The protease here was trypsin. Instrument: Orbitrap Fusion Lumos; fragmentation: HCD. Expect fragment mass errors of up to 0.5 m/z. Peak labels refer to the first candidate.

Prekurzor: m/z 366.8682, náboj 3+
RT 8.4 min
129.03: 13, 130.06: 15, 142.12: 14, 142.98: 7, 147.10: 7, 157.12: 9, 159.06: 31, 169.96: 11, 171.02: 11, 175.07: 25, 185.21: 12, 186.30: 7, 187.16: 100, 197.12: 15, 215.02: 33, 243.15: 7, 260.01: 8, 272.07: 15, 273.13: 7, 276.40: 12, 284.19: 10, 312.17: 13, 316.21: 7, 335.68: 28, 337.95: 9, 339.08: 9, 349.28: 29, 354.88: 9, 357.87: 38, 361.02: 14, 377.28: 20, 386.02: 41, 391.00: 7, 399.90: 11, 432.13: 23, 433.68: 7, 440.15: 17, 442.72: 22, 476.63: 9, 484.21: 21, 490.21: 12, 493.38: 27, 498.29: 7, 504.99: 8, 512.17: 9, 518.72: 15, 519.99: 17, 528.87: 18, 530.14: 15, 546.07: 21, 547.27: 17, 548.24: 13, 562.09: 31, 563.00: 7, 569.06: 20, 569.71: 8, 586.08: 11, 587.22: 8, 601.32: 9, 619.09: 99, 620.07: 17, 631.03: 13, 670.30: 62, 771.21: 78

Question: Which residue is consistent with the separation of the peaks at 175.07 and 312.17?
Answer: Gap: 137.10 | Match: histidine (H) | Residue mass: 137.06

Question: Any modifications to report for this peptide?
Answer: None to report.

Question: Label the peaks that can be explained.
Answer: y1 (175.07) | a2 (187.16) | b2-H2O (197.12) | b2 or b4(2+) (215.02) | y2 (312.17) | y5(2+) (335.68) | precursor-H2O(3+) (361.02) | y6(2+) (386.02) | y7-H2O(2+) (433.68) | y3 (440.15) | y7(2+) (442.72) | y8(2+) (493.38) | b5 (530.14) | y4 (569.06) | y5 (670.30) | y6 (771.21)

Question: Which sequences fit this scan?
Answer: ITLTTEQHR
Posterior probability: 99%
Competing matches: none close

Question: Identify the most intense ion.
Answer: m/z 187.16 is due to a2, that is, the first 2 residues (IT), charge 1+, minus CO.

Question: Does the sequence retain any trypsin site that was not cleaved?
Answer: None were missed.

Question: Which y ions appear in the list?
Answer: y1, y2, y3, y4, y5, y6, y7 and y8.

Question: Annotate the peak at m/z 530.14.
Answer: The signal at m/z 530.14 corresponds to b5, namely the first 5 residues (ITLTT), charge 1+.